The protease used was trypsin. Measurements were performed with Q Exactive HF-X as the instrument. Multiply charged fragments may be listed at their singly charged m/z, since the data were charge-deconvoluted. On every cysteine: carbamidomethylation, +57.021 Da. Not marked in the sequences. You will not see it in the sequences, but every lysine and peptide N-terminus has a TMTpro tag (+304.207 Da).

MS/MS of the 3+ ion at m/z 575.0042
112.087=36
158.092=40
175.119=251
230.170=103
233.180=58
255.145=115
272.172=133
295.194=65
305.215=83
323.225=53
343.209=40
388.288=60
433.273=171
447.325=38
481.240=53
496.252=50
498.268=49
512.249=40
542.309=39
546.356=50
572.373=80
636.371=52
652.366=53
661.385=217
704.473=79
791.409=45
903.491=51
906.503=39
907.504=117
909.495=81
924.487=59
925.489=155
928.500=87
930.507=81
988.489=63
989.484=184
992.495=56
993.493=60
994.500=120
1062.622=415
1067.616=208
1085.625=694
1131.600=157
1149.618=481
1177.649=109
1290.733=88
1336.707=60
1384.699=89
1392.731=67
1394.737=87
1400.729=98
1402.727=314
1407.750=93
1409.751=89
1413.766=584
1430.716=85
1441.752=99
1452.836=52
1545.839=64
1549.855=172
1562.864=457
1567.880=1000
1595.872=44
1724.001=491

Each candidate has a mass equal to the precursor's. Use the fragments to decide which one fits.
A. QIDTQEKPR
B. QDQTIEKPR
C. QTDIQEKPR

It's A: QIDTQEKPR.

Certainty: confident, 99%
Ion assignments: y6+ = 1062.622, y1+ = 175.119, b3+ = 661.385, b1+ = 433.273, y2+ = 272.172, y2-NH3+ = 255.145, y7+ = 1177.649, y8+ = 1290.733, intact tag = 305.215, y3+ = 704.473, b2+ = 546.356, y1-NH3+ = 158.092, Imm-R-NH3 = 112.087